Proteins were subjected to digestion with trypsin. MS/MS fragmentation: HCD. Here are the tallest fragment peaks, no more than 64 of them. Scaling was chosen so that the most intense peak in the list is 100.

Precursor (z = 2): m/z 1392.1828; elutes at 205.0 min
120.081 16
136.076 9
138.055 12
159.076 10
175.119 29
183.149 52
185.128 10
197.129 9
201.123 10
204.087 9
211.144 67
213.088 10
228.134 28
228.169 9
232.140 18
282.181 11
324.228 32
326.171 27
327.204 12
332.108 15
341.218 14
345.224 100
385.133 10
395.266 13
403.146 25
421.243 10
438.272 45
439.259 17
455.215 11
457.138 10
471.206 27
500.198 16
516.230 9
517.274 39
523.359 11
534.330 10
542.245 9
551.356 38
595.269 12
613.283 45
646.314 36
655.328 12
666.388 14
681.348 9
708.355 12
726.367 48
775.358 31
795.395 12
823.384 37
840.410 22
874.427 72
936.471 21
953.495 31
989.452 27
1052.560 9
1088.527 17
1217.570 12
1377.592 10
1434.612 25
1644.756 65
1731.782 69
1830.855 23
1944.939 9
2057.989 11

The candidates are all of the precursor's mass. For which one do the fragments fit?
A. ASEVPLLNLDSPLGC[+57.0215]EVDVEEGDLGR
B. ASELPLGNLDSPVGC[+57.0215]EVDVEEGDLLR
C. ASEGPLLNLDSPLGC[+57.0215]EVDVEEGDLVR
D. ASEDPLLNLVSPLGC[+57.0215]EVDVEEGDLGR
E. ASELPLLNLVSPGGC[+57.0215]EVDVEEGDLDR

Answer: D
How many b and y ions match? 16 for A, 2 for B, 2 for C, 24 for D and 2 for E.

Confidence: confident
Ions assigned: 159.076 [b2], 175.119 [y1], 183.149 [internal PL-28], 211.144 [internal PL], 213.088 [internal DP], 228.134 [internal LN], 232.140 [y2], 324.228 [internal PLL], 326.171 [internal DPL], 327.204 [internal NLV], 332.108 [internal SED], 341.218 [internal LLN], 345.224 [y3], 385.133 [b4-18], 403.146 [b4], 438.272 [internal PLLN], 455.215 [internal EDPL], 500.198 [b5], 517.274 [y5], 551.356 [internal PLLNL], 595.269 [b6-18], 613.283 [b6], 646.314 [y6], 708.355 [b7-18], 726.367 [b7], 775.358 [y7], 823.384 [b8-17], 840.410 [b8], 874.427 [y8], 936.471 [b9-17], 953.495 [b9], 989.452 [y9], 1052.560 [b10], 1088.527 [y10], 1217.570 [y11], 1377.592 [y12], 1434.612 [y13], 1644.756 [y15], 1731.782 [y16], 1830.855 [y17], 2057.989 [y19]